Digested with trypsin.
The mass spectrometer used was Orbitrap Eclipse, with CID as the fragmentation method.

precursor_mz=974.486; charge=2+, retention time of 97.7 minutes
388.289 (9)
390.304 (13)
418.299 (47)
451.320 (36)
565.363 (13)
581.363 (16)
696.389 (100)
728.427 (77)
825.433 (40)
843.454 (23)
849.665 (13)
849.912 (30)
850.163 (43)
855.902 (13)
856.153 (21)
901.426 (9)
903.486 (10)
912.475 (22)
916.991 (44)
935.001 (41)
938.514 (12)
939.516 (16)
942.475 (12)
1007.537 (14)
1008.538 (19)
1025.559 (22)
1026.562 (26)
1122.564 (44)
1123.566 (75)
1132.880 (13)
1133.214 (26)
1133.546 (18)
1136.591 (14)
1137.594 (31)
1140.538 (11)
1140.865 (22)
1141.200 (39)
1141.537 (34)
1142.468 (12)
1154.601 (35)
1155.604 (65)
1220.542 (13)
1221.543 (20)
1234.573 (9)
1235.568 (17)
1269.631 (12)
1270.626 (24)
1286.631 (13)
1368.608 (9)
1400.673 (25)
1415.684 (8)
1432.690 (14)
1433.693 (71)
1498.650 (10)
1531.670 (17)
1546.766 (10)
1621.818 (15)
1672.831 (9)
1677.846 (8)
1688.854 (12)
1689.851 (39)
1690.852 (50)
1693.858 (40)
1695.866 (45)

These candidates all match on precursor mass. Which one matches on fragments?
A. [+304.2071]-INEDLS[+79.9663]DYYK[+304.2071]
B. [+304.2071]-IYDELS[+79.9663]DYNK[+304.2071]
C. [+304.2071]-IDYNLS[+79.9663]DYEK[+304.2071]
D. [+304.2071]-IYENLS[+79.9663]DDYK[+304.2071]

B, sequence [+304.2071]-IYDELS[+79.9663]DYNK[+304.2071].

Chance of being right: 0.99
Peak labels: y1 +K[+304.2071] = 451.320 | y2 +N = 565.363 | y3 +Y = 728.427 | y4 +D = 843.454 | b1 +[+304.2071]-I = 418.299 | b2 +Y = 581.363 | b3 +D = 696.389 | b4 +E = 825.433 | b5 +L = 938.514 | b7 +S[+79.9663]D = 1220.542 | y5-H3PO4 = 912.475 | y6-H3PO4 = 1025.559 | y7-H3PO4 = 1154.601 | y7-H2O = 1234.573 | y8-H3PO4 = 1269.631 | y9-H3PO4 = 1432.690 | b6-H3PO4 = 1007.537 | b7-H3PO4 = 1122.564 | a1 = 390.304 | y6-H3PO4 13C = 1026.562